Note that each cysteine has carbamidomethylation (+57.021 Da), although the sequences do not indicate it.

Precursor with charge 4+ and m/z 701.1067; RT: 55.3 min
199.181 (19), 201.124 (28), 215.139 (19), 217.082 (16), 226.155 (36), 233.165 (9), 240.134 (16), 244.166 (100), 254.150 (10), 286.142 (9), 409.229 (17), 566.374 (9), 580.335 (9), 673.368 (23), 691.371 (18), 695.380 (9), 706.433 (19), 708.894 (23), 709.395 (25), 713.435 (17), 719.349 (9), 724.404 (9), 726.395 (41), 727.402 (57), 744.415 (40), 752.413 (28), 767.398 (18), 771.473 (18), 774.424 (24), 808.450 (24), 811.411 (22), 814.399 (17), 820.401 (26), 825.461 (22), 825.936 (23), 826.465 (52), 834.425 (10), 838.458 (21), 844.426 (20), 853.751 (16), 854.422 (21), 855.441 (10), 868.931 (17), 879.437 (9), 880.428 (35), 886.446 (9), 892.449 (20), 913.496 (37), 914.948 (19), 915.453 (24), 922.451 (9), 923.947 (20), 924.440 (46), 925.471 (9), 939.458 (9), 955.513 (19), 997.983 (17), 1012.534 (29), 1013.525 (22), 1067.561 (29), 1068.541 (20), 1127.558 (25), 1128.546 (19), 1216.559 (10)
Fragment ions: 226.155 (y2-H2O), 244.166 (y2), 752.413 (b8), 808.450 (y7), 820.401 (b22+++), 880.428 (b16++), 914.948 (b17-H2O++), 915.453 (y24+++), 923.947 (b17++), 955.513 (y8), 1067.561 (b11)
Possible peptides:
#1 GAAGRPLELSDFRMEESFSSKYVPK (confidence 90%)
PTMs: none
Mass error: +4.4 ppm
Matched intensity: 25%
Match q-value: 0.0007
Protein: Lamina-associated polypeptide 2, isoforms beta/gamma (TMPO, P42167)
Protein positions: 369-393
Species: Homo sapiens
Stretches of unproven order: A2-E8, L9-D11, F12-E16, S19-Y22, P24-K25

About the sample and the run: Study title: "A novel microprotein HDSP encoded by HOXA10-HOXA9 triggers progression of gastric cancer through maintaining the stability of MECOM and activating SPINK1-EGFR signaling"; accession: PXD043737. The sample was sourced from Homo sapiens. Proteins were separated by SDS-PAGE, and the band at the HDSP molecular weight or the anti-Flag immunoprecipitates were digested in-gel with trypsin. Analysis was nano-LC-MS/MS on a Q Exactive with a Mascot search against UniProt human. Protease for the digest: trypsin. Which instrument and fragmentation? Q Exactive HF and HCD.